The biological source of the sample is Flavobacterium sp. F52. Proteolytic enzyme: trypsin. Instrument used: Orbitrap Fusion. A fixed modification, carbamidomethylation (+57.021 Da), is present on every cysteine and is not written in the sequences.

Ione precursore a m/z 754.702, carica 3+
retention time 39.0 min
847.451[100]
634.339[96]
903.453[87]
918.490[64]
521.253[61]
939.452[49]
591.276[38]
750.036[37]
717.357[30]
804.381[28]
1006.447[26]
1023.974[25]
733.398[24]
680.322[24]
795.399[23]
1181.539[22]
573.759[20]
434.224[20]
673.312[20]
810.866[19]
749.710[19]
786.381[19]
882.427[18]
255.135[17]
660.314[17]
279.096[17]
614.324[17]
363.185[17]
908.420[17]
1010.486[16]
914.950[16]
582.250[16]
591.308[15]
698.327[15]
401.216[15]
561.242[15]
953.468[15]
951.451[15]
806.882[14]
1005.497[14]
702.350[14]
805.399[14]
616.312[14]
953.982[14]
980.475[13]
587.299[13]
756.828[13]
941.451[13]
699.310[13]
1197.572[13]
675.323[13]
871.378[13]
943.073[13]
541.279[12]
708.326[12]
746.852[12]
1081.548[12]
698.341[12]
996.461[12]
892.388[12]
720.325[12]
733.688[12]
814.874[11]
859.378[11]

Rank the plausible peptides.
KPDFQTSVYDYANVLSASEK
P(correct): 99%

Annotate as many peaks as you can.
int. YD at 279.096, y3 at 363.185, y4 at 434.224, y5 at 521.253, y10++ at 541.279, b10++ at 591.276, b5 at 616.312, y6 at 634.339, y12++ at 680.322, b12-H2O++ at 699.310, b12++ at 708.326, b6 at 717.357, y7 at 733.398, b13-NH3++ at 756.828, b7-H2O at 786.381, b7 at 804.381, b14++ at 814.874, y8 at 847.451, b8 at 903.453, b16++ at 914.950, y9 at 918.490, b17-H2O++ at 941.451, y10 at 1081.548, b10 at 1181.539

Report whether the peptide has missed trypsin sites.
Missed sites: 0.